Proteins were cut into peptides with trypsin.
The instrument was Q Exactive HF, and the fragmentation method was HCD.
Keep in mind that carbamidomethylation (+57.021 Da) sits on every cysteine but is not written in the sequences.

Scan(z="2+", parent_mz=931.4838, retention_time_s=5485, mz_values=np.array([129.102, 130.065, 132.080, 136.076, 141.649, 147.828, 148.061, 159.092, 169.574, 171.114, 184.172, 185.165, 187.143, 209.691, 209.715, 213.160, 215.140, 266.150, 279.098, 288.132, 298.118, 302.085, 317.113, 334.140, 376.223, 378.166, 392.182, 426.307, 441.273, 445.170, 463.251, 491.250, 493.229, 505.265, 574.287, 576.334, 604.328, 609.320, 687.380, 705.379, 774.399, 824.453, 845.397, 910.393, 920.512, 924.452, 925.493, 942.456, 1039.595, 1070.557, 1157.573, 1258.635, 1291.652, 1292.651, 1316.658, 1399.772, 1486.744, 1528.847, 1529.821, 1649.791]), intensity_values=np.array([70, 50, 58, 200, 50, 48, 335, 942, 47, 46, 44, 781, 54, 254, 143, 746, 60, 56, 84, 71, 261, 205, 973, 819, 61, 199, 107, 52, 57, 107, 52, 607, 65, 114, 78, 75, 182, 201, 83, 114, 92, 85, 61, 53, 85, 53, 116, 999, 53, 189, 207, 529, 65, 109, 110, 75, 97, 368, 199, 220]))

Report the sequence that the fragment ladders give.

Precursor neutral mass is 1860.953 Da (m/z 931.4838, charge state 2+).

Take water plus a proton (19.018) as the start and read the y series from the C-terminus:
y1 148.061: +129.043 = E
y2 334.140: +186.079 = W
y? 845.397: +511.257 = a gap, not read here
y? 942.456: +97.059 = P
y? 1070.557: +128.101 = K
y? 1157.573: +87.016 = S
y? 1258.635: +101.062 = T
y? 1486.744: +228.109 = possibly D + L/I, or E + V, or M + P (order not shown)
y? 1649.791: +163.047 = Y
From: last y ion; to: whole peptide (MH+); difference: 212.17 = possibly L/I + V (order not shown)

b ions, from the N-terminus, starting at a proton (1.007):
b2 213.160: +212.153 = possibly L/I + V (order not shown)
b3 376.223: +163.063 = Y
b4 491.250: +115.027 = D
b5 604.328: +113.078 = L/I
b6 705.379: +101.051 = T
b8 920.512: +215.133 = possibly K + S (order not shown)
b? 1399.772: +479.260 = a gap, not read here
From the last b ion up to MH+ less water: 444.18 = a gap, not read here

Given the precursor mass, the b ion at 1399.772 and the y ion at 845.397 break bonds that are 382.20 apart: a gap, not read here
Given the precursor mass, the b ion at 1399.772 and the y ion at 334.140 break bonds that are 129.06 apart: E

These steps get as far as {212.153}YDLTSKP{382.20}EWE, leaving the gaps open. Mass does not tell L from I, so L stands for either.

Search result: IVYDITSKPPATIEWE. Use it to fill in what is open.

IV weighs 212.152, for the gap of 212.153.
PATI weighs 382.222, for the gap of 382.20.
The peptide's calculated mass is 1860.951 Da.

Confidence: 99%
Annotation:
136.076,immonium Y
148.061,y1+
159.092,immonium W
185.165,a2+
187.143,internal IT-CO
213.160,b2+
215.140,internal IT
266.150,internal PPA
279.098,internal YD
334.140,y2+
376.223,b3+
378.166,internal VYD
392.182,internal YDI
445.170,y3-H2O+
491.250,b4+
493.229,internal YDIT
604.328,b5+
609.320,internal PPATIE
687.380,b6-H2O+
705.379,b6+
774.399,b7-H2O+
845.397,y7+
920.512,b8+
924.452,y8-H2O+
942.456,y8+
1070.557,y9+
1157.573,y10+
1258.635,y11+
1399.772,b13+
1486.744,y13+
1528.847,b14+
1649.791,y14+